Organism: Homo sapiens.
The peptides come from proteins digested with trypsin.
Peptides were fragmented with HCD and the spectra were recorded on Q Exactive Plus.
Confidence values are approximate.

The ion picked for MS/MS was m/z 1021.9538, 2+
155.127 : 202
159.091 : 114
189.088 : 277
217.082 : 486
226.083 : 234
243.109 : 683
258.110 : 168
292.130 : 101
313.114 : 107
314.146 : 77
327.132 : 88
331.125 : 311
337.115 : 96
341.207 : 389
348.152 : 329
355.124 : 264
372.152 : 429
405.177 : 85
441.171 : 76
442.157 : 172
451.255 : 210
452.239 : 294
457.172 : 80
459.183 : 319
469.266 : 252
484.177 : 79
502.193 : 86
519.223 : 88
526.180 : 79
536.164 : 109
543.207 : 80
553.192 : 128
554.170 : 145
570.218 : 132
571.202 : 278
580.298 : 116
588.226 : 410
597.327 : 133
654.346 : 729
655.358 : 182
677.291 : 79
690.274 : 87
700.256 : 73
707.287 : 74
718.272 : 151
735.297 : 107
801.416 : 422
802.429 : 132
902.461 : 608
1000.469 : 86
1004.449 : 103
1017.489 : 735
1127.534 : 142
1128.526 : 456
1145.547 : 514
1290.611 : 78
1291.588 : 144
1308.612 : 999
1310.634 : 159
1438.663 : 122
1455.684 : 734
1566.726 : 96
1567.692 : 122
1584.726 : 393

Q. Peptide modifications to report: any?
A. Yes. Modification list: a heavy SILAC label on K16.

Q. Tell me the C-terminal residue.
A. That is lysine (K).

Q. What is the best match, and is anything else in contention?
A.
  SENQEFYQDTFGQQWK[Label:13C(6)15N(2)] (prob. 99%)

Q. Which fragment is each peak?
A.
- y1, 155.127
- W immonium, 159.091
- a2, 189.088
- b2, 217.082
- internal-NQ, 243.109
- internal-QE, 258.110
- internal-YQ, 292.130
- b3-H2O, 313.114
- internal-GQQ, 314.146
- b3, 331.125
- y2, 341.207
- internal-ENQ, 372.152
- internal-QEF, 405.177
- b4-H2O, 441.171
- b4-NH3, 442.157
- y3-H2O, 451.255
- y3-NH3, 452.239
- b4, 459.183
- y3, 469.266
- internal-NQEF, 519.223
- b5-H2O, 570.218
- b5-NH3, 571.202
- y4-NH3, 580.298
- b5, 588.226
- y4, 597.327
- y5, 654.346
- b6-NH3, 718.272
- b6, 735.297
- y6, 801.416
- y7, 902.461
- y8-NH3, 1000.469
- y8, 1017.489
- y9-H2O, 1127.534
- y9-NH3, 1128.526
- y9, 1145.547
- y10-H2O, 1290.611
- y10-NH3, 1291.588
- y10, 1308.612
- y11-NH3, 1438.663
- y11, 1455.684
- y12-H2O, 1566.726
- y12-NH3, 1567.692
- y12, 1584.726

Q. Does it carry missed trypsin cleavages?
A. It has none.

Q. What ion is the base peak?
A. The m/z 1308.612 peak is y10, meaning the last 10 residues (YQDTFGQQWK), charge 1+.

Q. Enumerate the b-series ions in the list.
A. b2, b3, b4, b5 and b6.